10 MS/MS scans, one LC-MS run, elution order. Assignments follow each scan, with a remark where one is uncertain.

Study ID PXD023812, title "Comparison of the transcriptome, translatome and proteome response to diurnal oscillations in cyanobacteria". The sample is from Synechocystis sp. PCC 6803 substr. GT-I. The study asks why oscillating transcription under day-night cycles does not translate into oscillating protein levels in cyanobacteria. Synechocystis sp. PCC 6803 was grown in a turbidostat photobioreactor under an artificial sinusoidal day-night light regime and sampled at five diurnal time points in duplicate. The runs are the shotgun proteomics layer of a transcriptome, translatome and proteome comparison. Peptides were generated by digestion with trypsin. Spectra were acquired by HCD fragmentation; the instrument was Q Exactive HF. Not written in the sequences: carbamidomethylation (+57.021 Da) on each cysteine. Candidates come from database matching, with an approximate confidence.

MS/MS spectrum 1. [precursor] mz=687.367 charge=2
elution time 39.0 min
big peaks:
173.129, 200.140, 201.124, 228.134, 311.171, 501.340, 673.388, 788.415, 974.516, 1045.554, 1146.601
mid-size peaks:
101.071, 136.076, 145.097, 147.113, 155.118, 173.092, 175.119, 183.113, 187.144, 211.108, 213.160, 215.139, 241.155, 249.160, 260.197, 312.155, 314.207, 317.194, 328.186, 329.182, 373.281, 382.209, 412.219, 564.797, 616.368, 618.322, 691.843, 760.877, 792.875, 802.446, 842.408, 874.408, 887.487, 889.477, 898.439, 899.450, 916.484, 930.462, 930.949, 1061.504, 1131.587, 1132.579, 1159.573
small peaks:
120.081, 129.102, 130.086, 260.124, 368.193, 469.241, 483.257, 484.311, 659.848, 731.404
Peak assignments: y1 +K at 147.113; y2 +L at 260.197; y3 +I at 373.281; y4 +Q at 501.340; y5 +N[+0.9840] at 616.368; y6 +G at 673.388; y7 +D at 788.415; y8 +V at 887.487; y9 +S at 974.516; y10 +A at 1045.554; y11 +T at 1146.601; b2 +NL at 228.134; b3 +T at 329.182; y1-H2O at 129.102; y1-NH3 at 130.086; y4-NH3 at 484.311; y11-H2O++ at 564.797; b2-NH3 at 211.108; b3-H2O at 311.171; b3-NH3 at 312.155; b4-H2O at 382.209; b5-H2O at 469.241; a2 at 200.140; int. TA-CO at 145.097; int. TA at 173.092; int. LT-CO at 187.144; int. LT at 215.139; int. TAS at 260.124; imm Q at 101.071
Top hit: NLTASVDGN[+0.9840]QILK [98%]
Modified residues: deamidation on N9; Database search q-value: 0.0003

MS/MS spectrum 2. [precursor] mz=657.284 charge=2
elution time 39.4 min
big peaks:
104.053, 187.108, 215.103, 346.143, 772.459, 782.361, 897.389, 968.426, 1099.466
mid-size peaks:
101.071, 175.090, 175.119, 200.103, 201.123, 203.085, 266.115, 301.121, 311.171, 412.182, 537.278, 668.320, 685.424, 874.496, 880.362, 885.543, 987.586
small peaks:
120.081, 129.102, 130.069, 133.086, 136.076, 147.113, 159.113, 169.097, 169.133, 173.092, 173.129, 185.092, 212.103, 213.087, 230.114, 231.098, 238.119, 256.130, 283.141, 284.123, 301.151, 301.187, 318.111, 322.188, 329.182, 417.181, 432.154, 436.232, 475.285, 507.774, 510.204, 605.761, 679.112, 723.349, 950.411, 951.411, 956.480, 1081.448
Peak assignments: y1 +R at 175.119; y2 +F at 322.188; y3 +N at 436.232; y4 +T at 537.278; y5 +M at 668.320; y6 +N at 782.361; y7 +N[+0.9840] at 897.389; y8 +A at 968.426; y9 +M at 1099.466; b2 +DV at 215.103; b3 +M at 346.143; b4 +A at 417.181; y7-NH3 at 880.362; y8-H2O at 950.411; y9-H2O at 1081.448; a2 at 187.108; int. MA-CO at 175.090; int. MA at 203.085; int. MAN[+0.9840] at 318.111; int. MAN[+0.9840]N at 432.154; imm M at 104.053; imm F at 120.081; y8-H2O iso1 at 951.411
Top hit: DVMAN[+0.9840]NMTNFR [98%]
Modified residues: deamidation on N5; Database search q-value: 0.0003

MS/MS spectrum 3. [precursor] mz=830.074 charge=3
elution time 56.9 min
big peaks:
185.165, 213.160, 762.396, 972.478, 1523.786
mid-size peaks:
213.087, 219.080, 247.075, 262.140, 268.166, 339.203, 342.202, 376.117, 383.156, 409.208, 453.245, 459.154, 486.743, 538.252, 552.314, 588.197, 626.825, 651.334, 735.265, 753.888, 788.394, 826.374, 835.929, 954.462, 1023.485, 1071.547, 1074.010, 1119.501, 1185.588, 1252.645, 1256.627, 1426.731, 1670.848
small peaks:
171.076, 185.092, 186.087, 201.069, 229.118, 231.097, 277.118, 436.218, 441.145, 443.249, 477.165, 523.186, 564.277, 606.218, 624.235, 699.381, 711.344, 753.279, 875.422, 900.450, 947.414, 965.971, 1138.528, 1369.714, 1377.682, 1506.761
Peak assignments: y2 +DK at 262.140; y3 +F at 409.208; y4 +E at 538.252; y5 +L at 651.334; y6 +H at 788.394; y7 +S at 875.422; y8 +P at 972.478; y8++ at 486.743; y9 +V at 1071.547; y10 +N at 1185.588; y11 +A at 1256.627; y12 +L at 1369.714; y13 +G at 1426.731; y14 +P at 1523.786; y14++ at 762.396; y15 +F at 1670.848; y15++ at 835.929; y16++ +E at 900.450; y17++ +M at 965.971; y18++ +N[+0.9840] at 1023.485; y19++ +T at 1074.010; y20++ +E at 1138.528; b2 +LV at 213.160; b3 +E at 342.202; b4 +T at 443.249; b10 at 1119.501; y8-H2O at 954.462; y14-NH3 at 1506.761; y14-NH3++ at 753.888; b8-H2O at 947.414; a2 at 185.165; int. PS at 185.092; int. AN at 186.087; int. ET-H2O at 213.087; int. N[+0.9840]M-CO at 219.080; int. VE at 229.118; int. ET at 231.097; int. N[+0.9840]M at 247.075; int. PGL at 268.166; int. EF at 277.118; int. PGLA at 339.203; int. N[+0.9840]ME at 376.117; int. PGLAN at 453.245; int. ETN[+0.9840]M at 477.165; int. N[+0.9840]MEF at 523.186; int. PGLANV at 552.314; int. PSHLE at 564.277; int. PSHLEF at 711.344
Top hit: LVETN[+0.9840]MEFPGLANVPSHLEFDK [99%]
Modified residues: deamidation on N5; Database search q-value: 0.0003

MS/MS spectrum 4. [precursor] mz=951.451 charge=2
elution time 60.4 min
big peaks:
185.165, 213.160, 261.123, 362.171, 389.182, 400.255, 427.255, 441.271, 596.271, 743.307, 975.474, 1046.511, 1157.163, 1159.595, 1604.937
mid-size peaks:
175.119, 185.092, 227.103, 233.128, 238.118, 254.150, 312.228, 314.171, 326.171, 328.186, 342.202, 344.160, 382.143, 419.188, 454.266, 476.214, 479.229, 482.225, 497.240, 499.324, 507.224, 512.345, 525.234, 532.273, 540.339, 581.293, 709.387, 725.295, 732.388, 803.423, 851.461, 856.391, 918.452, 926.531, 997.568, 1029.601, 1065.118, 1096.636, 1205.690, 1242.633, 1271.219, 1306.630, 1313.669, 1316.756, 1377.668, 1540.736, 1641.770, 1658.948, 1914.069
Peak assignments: y1 +R at 175.119; y3 +DE at 419.188; y4 +L at 532.273; y6 +SI at 732.388; y7 +A at 803.423; y8 +D at 918.452; y9 +G at 975.474; y10 +A at 1046.511; y11 +L at 1159.595; y12 +M[+15.9949] at 1306.630; y13 +A at 1377.668; y14 +Y at 1540.736; y15 +T at 1641.770; b2 +[+26.0157]-YA at 261.123; b3 +T at 362.171; b4 +Y at 525.234; b5 +A at 596.271; b6 +M[+15.9949] at 743.307; b7 +L at 856.391; y12-CH4SO at 1242.633; y13-CH4SO at 1313.669; b3-H2O at 344.160; b4-H2O at 507.224; b6-H2O at 725.295; a2 at 233.128; a4 at 497.240; int. ILD at 342.202; int. YAM[+15.9949] at 382.143
Top hit: [+26.0157]-YATYAM[+15.9949]LAGDASILDER [90%]
Modified residues: an acetaldehyde adduct on the N-terminus and oxidation on M6; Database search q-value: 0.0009

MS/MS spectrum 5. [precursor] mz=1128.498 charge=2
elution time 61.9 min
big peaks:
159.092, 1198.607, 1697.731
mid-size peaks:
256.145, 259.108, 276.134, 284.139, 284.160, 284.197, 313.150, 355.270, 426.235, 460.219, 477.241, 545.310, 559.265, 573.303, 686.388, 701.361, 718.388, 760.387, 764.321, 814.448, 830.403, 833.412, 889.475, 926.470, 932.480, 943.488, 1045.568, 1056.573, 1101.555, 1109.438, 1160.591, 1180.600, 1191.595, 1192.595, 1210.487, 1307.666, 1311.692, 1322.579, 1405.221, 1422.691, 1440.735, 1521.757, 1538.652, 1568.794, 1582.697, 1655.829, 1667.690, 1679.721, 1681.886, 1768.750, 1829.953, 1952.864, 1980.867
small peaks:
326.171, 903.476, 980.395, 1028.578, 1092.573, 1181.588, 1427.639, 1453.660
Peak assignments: y2 +WA at 276.134; y4 +PW at 559.265; y10 at 1322.579; y12 +TD at 1538.652; y13 +E at 1667.690; y14 +T at 1768.750; b12 at 1453.660; b13 +E at 1582.697; b14 +D at 1697.731; b16 +PW at 1980.867; b3-H2O at 284.160; b14-H2O at 1679.721; a16 at 1952.864; imm W at 159.092
Top hit: LSTWTETDFRTDEDPWWA [90%]
Modified residues: none; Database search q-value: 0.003; Peptide ends: one end was not made by the enzyme

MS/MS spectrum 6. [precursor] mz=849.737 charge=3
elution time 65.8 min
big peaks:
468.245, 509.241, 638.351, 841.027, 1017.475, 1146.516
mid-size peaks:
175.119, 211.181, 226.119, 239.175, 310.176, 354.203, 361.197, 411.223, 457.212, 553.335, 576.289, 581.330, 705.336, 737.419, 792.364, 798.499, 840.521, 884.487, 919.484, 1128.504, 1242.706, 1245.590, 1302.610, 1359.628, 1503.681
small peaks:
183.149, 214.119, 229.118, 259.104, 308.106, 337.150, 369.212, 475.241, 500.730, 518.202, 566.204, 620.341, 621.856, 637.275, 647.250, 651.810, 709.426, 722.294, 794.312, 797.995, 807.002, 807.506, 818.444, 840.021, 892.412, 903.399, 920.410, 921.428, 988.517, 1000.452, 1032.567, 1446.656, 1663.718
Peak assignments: y1 +R at 175.119; y2 +W at 361.197; y3 +N at 475.241; y4 +T at 576.289; y5 +E at 705.336; y6 +S at 792.364; y8 +PQ at 1017.475; y8++ at 509.241; y9 +E at 1146.516; y11++ +GV at 651.810; y12 +G at 1359.628; y13 +S at 1446.656; y14 +G at 1503.681; y15 +C at 1663.718; b2 +[+26.0157]-VL at 239.175; b3 +D at 354.203; b4 +G at 411.223; b5 +G at 468.245; b6 +I at 581.330; b7 +G at 638.351; b8 +V at 737.419; b9 +F at 884.487; b13 at 1245.590; b14 +G at 1302.610; y7-NH3 at 903.399; y8-NH3 at 1000.452; y8-NH3++ at 500.730; y9-H2O at 1128.504; b7-H2O at 620.341; a2 at 211.181; a6 at 553.335; a8 at 709.426; int. GGV at 214.119; int. PQ at 226.119; int. LD at 229.118; int. GSGG at 259.104; int. FC at 308.106
Top hit: [+26.0157]-VLDGGIGVFCGSGGVEPQSETNWR [90%]
Modified residues: an acetaldehyde adduct on the N-terminus; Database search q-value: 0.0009

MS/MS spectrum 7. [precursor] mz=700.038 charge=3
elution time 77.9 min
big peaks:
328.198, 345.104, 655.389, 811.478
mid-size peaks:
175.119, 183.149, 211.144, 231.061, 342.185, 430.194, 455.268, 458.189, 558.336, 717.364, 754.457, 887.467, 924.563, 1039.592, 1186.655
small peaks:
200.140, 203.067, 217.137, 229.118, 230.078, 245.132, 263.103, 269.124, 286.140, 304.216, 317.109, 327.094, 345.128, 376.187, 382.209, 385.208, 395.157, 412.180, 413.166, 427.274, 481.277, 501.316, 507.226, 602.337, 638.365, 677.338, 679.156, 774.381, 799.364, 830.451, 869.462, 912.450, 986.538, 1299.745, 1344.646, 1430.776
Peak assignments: y1 +R at 175.119; y4 +NIV at 501.316; y5 +G at 558.336; y6 +P at 655.389; y6++ at 328.198; y7 +V at 754.457; y8 +G at 811.478; y9 +L at 924.563; y10 +D at 1039.592; y11 +F at 1186.655; y12 +I at 1299.745; y13 +M at 1430.776; b2 +DN[+0.9840] at 231.061; b3 +N at 345.104; b4 +I at 458.189; b7 +PIM at 799.364; b8 +I at 912.450; b12 at 1344.646; y6-NH3 at 638.365; b3-H2O at 327.094; a2 at 203.067; a3 at 317.109; a4 at 430.194; int. IP-CO at 183.149; int. IP at 211.144; int. IM-CO at 217.137; int. DL at 229.118; int. N[+0.9840]N at 230.078; int. IM at 245.132; int. FD at 263.103; int. PGN at 269.124; int. DLG at 286.140; int. PIM at 342.185; int. IFD at 376.187; int. PGNI at 382.209; int. DLGV at 385.208; int. IPIM at 455.268; int. PGNIV at 481.277; int. MIFD at 507.226; int. PIMIF at 602.337; int. PIMIFD at 717.364
Top hit: DN[+0.9840]NIPIMIFDLGVPGNIVR [60%] or DNN[+0.9840]IPIMIFDLGVPGNIVR [35%]
Positional isomers that this scan does not fully resolve.

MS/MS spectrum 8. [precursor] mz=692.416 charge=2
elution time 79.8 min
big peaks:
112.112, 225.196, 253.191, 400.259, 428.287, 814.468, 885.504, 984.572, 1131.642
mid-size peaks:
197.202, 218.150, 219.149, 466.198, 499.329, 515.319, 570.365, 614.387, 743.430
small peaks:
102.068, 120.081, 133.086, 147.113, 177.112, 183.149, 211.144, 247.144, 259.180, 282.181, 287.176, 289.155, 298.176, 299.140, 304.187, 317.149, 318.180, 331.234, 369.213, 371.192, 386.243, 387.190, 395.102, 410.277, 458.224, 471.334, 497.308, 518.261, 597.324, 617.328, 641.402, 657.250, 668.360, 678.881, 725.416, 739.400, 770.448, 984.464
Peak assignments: y1 +K at 147.113; y2 +A at 218.150; y3 +L at 331.234; y4 +P at 428.287; y5 +S at 515.319; y6 +V at 614.387; y7 +E at 743.430; y8 +A at 814.468; y9 +A at 885.504; y10 +V at 984.572; y11 +F at 1131.642; b2 +[+26.0157]-IL at 253.191; b3 +F at 400.259; b4 +V at 499.329; b5 +A at 570.365; b6 +A at 641.402; b7 +E at 770.448; y4-H2O at 410.277; y5-H2O at 497.308; y7-H2O at 725.416; a1 at 112.112; a2 at 225.196; a4 at 471.334; int. PL-CO at 183.149; int. PL at 211.144; int. FV-CO at 219.149; int. FV at 247.144; int. PLA at 282.181; int. SPL at 298.176; int. FVA at 318.180; int. SPLA at 369.213; int. VAAE at 371.192; int. AEVS at 387.190; imm F at 120.081
Top hit: [+26.0157]-ILFVAAEVSPLAK [90%]
Modified residues: an acetaldehyde adduct on the N-terminus; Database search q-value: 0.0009

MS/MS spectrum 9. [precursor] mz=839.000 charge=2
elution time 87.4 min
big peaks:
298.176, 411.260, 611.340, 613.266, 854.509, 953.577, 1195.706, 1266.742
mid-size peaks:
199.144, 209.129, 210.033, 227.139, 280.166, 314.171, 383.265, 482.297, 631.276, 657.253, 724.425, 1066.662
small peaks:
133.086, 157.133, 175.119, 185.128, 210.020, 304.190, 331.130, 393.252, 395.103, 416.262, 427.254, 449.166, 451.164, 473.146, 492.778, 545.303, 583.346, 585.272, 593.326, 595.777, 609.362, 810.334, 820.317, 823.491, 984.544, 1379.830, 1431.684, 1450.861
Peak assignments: y1 +R at 175.119; y4 +AVA at 416.262; y5 +E at 545.303; y8 +PVL at 854.509; y9 +V at 953.577; y10 +L at 1066.662; y11 +E at 1195.706; y12 +A at 1266.742; y13 +I at 1379.830; y14 +A at 1450.861; b2 +[+26.0157]-IS at 227.139; b3 +A at 298.176; b4 +I at 411.260; b5 +A at 482.297; b6 +E at 611.340; b7 +L at 724.425; b8 +V at 823.491; b2-H2O at 209.129; b3-H2O at 280.166; b4-H2O at 393.252; b6-H2O at 593.326; a2 at 199.144; a4 at 383.265; a6 at 583.346; int. AI-CO at 157.133; int. AI at 185.128; int. IAE at 314.171; int. IAEL at 427.254; int. PVLEAV at 609.362
Top hit: [+26.0157]-ISAIAELVPVLEAVAR [90%]
Modified residues: an acetaldehyde adduct on the N-terminus; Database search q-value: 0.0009

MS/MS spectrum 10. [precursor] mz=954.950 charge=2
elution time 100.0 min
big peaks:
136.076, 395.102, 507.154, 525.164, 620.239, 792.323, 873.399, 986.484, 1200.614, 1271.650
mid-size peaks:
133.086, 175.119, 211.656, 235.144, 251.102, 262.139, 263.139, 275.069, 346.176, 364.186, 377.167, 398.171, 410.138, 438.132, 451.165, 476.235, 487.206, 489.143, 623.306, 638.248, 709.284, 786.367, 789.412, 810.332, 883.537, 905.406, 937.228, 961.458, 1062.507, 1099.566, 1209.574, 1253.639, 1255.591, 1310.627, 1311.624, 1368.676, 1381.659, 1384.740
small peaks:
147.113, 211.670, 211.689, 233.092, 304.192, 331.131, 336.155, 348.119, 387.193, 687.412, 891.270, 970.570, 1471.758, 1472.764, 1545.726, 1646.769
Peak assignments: y1 +K at 147.113; y2 +D at 262.139; y3 +D at 377.167; y4 +V at 476.235; y5 +F at 623.306; y6 +Y at 786.367; y7 +S at 873.399; y8 +L at 986.484; y9 +L at 1099.566; y10 +T at 1200.614; y11 +A at 1271.650; y12 +I at 1384.740; y13 +S at 1471.758; b2 +[+27.9949]-MD at 275.069; b3 +Y at 438.132; b4 +S at 525.164; b5 +I at 638.248; b6 +A at 709.284; b7 +T at 810.332; y11-H2O at 1253.639; b4-H2O at 507.154; b5-H2O at 620.239; b7-H2O at 792.323; b8-H2O at 905.406; a3 at 410.138; int. YS-H2O at 233.092; int. YS at 251.102; int. YSI-H2O at 346.176; int. YSI at 364.186; int. SYF at 398.171; imm Y at 136.076; y13 iso1 at 1472.764
Top hit: [+27.9949]-MDYSIATLLSYFVDDK [90%]
Modified residues: formylation on the N-terminus; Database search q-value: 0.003